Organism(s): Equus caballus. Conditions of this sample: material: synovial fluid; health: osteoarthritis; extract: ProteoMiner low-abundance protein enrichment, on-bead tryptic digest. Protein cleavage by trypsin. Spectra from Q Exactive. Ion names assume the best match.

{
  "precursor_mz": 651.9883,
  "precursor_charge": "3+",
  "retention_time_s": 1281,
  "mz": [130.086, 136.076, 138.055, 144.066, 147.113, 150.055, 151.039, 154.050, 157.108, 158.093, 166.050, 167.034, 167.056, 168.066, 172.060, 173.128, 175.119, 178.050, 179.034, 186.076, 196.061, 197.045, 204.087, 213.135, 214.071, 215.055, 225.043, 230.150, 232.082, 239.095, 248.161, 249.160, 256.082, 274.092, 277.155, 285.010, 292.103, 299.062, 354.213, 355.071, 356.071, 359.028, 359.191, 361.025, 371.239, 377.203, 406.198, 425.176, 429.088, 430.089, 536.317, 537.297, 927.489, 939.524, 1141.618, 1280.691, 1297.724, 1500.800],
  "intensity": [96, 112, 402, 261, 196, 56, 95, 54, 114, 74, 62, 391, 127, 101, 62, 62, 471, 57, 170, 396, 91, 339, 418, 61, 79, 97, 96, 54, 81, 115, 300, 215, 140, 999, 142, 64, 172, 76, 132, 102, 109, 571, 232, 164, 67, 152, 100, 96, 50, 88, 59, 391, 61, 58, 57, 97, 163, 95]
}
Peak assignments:
138.055  ox HexNAc fragment
144.066  ox HexNAc fragment
157.108  y1-H2O
158.093  y1-NH3
168.066  ox HexNAc-2H2O
175.119  y1
186.076  ox HexNAc-H2O
204.087  ox HexNAc
274.092  ox NeuAc-H2O
277.155  b5^2
292.103  ox NeuAc
354.213  y3-NH3
371.239  y3
927.489  b9
939.524  y9
1141.618  y11
1297.724  Y0
1500.800  Y1
Shortlist:
#1 RTTPPTTATPVR with O-linked sugar of composition HexNAc1Hex1NeuAc1 (+656.228 Da); the site is not settled: 90%